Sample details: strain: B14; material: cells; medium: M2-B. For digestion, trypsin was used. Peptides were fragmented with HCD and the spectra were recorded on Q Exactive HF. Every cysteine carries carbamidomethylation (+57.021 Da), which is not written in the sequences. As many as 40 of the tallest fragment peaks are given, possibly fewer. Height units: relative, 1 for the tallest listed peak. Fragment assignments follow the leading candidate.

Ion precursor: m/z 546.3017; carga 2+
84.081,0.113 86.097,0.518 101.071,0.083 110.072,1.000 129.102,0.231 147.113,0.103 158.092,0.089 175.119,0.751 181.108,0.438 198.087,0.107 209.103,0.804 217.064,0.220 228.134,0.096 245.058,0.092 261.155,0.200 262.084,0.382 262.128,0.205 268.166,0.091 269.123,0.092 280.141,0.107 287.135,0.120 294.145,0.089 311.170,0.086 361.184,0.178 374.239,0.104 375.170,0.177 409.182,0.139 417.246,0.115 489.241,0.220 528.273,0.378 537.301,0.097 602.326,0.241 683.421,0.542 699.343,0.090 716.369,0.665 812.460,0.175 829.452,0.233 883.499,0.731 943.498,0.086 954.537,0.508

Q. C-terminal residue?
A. Arginine [R].

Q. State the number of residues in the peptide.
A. Number of residues: 10.

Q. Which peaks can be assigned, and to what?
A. y1 +R 175.12; y6 683.42; y7 +E 812.46; y8 +A 883.50; y9 +A 954.54; b2 +HA 209.10; b3 +A 280.14; b4 +E 409.18; y1-NH3 158.09; b3-H2O 262.13; a2 181.11; precursor-H2O^2 537.30; internal-LN 228.13; imm(L/I) 86.10; imm(H) 110.07

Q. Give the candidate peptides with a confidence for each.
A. HAAEPLNAIR
Est. probability: 99%
Competing matches: none in contention